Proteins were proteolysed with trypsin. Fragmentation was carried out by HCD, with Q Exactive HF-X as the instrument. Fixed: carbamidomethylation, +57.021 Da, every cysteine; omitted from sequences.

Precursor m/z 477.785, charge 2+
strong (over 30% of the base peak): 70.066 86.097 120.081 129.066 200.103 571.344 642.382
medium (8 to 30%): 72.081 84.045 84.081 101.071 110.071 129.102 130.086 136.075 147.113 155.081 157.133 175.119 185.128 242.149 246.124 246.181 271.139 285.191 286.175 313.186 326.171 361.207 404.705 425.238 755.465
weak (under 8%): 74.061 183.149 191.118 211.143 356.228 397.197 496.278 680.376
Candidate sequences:
* AGAIAPIDVK 99%
Explained intensity: 76%
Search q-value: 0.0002
Measured neutral mass: 953.555 Da
Ion assignments: 70.066: Imm-P | 72.081: Imm-V | 84.081: Imm-K-NH3 | 86.097: Imm-L/I | 101.071: a2 | 129.066: b2 | 129.102: y1-H2O | 130.086: y1-NH3 | 147.113: y1 | 157.133: int AI-CO | 183.149: int PI-CO | 185.128: int AI | 200.103: b3 | 211.143: int PI | 242.149: int GAI | 246.181: y2 | 285.191: a4 | 286.175: y5^2+ | 313.186: b4 | 326.171: int PID | 361.207: y3 | 425.238: int PIDV | 571.344: y5 | 642.382: y6 | 755.465: y7